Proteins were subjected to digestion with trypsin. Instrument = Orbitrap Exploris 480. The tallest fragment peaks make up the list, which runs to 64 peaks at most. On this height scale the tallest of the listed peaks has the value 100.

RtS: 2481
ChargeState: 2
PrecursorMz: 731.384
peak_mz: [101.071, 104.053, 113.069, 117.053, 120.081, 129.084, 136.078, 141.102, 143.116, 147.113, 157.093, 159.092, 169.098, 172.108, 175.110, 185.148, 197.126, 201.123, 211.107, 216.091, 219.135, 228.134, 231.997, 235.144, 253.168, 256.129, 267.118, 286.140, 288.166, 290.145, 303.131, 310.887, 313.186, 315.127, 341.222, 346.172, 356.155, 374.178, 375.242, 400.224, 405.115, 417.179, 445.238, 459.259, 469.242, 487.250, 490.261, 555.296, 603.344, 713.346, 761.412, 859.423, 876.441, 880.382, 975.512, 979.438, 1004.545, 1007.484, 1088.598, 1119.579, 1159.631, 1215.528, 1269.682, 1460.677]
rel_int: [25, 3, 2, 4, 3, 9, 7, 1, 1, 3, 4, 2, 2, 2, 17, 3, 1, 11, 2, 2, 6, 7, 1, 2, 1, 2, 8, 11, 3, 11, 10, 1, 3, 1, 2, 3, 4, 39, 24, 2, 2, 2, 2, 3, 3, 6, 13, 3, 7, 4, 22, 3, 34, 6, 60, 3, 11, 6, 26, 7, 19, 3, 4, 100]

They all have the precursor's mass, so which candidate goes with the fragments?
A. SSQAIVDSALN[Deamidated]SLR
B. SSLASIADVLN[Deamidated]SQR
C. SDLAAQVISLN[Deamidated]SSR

A. Matched b and y ions per candidate: 11 for A, 0 for B and 1 for C.

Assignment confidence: 99%
Identified fragments: 375.242 -> y3 +SLR, 490.261 -> y4 +N[Deamidated], 603.344 -> y5 +L, 761.412 -> y7 +SA, 876.441 -> y8 +D, 975.512 -> y9 +V, 1088.598 -> y10 +I, 1159.631 -> y11 +A, 303.131 -> b3 +SSQ, 487.250 -> b5 +AI, 859.423 -> b9, 1269.682 -> y12-H2O, 356.155 -> b4-H2O, 469.242 -> b5-H2O, 459.259 -> a5, 313.186 -> int(QAI), 101.071 -> immonium Q